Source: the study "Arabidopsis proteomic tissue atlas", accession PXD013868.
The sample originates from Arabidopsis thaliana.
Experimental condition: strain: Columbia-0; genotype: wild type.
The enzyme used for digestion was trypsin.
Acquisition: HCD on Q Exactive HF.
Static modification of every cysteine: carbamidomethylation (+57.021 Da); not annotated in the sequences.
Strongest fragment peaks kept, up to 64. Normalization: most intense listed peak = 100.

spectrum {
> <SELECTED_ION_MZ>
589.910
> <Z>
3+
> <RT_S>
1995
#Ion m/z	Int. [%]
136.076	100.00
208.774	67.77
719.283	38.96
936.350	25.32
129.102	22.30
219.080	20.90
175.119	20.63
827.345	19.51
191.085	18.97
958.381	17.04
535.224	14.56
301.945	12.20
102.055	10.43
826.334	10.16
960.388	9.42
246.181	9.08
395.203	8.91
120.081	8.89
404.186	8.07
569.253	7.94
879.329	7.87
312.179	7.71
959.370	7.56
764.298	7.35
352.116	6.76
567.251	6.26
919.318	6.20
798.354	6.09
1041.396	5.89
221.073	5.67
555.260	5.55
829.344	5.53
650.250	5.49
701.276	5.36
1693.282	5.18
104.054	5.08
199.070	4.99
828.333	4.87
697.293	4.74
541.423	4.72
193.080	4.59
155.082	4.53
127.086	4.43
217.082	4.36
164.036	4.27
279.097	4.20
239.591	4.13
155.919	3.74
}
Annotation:
| m/z | ion |
|---|---|
| 102.055 | imm(E) |
| 104.054 | imm(M) |
| 175.119 | y1 |
| 404.186 | y3 |
| 535.224 | y4 |
| 650.250 | y5 |
| 701.276 | b7-H2O |
| 719.283 | b7 |
| 764.298 | y6 |
| 879.329 | y7 |
| 919.318 | y8-NH3 |
| 936.350 | y8 |
Ranking:
1) DKGDSSEIGDNDMNDR [0.99]
Mods: none | Formula: C66H106N22O33S | Explained intensity: 26% | Bond coverage: 8 of 15 | Observed mass: 1766.708 Da | Stretches of unproven order: D1-E7, N14-D15